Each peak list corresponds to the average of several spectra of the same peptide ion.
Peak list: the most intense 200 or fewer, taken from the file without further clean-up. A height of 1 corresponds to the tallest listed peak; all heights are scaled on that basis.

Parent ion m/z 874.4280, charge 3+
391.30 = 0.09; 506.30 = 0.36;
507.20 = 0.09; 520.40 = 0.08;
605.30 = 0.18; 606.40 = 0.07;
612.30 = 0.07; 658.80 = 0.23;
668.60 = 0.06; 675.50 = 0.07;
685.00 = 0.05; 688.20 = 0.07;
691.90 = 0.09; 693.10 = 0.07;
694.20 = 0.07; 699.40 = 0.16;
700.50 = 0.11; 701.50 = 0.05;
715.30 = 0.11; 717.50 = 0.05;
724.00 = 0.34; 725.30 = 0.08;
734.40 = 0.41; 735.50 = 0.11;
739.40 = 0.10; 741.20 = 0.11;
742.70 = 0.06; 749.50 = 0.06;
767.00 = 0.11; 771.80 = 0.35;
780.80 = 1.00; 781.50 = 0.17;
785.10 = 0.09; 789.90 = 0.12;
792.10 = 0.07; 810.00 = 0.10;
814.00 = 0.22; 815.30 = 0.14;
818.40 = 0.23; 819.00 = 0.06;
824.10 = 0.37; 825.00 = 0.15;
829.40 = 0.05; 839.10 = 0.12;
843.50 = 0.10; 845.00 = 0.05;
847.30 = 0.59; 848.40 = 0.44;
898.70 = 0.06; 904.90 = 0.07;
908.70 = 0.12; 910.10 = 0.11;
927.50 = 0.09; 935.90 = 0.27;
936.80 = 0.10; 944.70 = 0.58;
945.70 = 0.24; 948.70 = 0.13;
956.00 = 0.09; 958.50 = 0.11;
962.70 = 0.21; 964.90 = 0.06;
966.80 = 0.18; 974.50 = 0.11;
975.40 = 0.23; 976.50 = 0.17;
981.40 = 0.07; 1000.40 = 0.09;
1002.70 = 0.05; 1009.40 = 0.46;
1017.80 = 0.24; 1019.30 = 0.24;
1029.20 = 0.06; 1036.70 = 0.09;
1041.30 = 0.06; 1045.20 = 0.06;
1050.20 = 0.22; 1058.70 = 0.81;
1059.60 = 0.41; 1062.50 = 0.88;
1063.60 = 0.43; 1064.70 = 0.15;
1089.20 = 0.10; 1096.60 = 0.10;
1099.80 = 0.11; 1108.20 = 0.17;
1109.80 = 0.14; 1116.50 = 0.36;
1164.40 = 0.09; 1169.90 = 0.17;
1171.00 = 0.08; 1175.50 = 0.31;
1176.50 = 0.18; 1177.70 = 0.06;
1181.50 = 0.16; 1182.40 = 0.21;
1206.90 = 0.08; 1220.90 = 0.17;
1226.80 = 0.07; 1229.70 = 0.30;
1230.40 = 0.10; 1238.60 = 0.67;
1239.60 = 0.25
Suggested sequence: M[Oxidation]ITHISPLGSM[Oxidation]DMLSQLEVDMLK (confidence 60%); else M[Oxidation]ITHISPLGSMDM[Oxidation]LSQLEVDMLK (confidence 35%)
Source protein: Pyrimidine/purine nucleotide 5'-monophosphate nucleosidase (ppnN, P0ADR8) | Position in protein: 1-23
Annotated peaks (first sequence): y3 at 391.30, y4 at 506.30, y4 isotope at 507.20, y5 at 605.30, y5 isotope at 606.40, b5 at 612.30, b6 at 699.40, b13++ at 724.00, y6 at 734.40, y6 isotope at 735.50, b14++ at 780.80, y13++ at 785.10, b15++ at 824.10, y7-H2O at 829.40, y7 at 847.30, b17++ at 944.70, y8 at 975.40, y8 isotope at 976.50, b18++ at 1009.40, b19++ at 1058.70, y9 at 1062.50, y9 isotope at 1063.60, b20++ at 1116.50, y10 at 1175.50, y10 isotope at 1176.50, b21++ or y21++ at 1181.50

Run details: Organism: Escherichia coli. Precursors were fragmented using CID. Fragment tolerance: 0.5 m/z.